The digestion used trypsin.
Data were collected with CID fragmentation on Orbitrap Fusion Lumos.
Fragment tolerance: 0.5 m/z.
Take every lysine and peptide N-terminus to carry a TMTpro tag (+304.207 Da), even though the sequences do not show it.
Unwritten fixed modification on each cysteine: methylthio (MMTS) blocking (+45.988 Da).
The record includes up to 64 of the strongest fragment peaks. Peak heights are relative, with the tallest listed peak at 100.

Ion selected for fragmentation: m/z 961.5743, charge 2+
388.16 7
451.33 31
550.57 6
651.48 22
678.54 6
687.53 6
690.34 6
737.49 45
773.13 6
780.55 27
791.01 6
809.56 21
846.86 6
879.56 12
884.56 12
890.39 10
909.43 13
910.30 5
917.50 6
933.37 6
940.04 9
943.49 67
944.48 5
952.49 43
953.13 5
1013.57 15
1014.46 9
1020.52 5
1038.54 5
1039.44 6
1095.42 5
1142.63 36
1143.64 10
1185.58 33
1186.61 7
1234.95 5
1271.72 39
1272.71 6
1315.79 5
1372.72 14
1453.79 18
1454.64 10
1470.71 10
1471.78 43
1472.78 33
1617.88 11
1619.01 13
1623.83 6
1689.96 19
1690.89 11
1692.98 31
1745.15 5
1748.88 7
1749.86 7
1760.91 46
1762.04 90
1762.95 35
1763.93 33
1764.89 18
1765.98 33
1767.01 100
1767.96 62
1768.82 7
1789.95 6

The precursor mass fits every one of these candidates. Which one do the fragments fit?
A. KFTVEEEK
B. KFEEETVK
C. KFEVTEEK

B.

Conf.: secure, 99%
Assigned peaks: 737.49: b1; 1471.78: b7; 952.49: precursor-18(2+); 1271.72: b5; 1142.63: b4; 1472.78: b7 13C; 1185.58: y7; 451.33: y1; 780.55: y4; 651.48: y3; 1453.79: b7-18; 1013.57: b3; 1372.72: b6; 909.43: y5; 884.56: b2; 1143.64: b4 13C; 1454.64: b7-18 13C; 1014.46: b3 13C; 1186.61: y7 13C; 1272.71: b5 13C; 910.30: y5 13C; 1038.54: y6; 1020.52: y6-18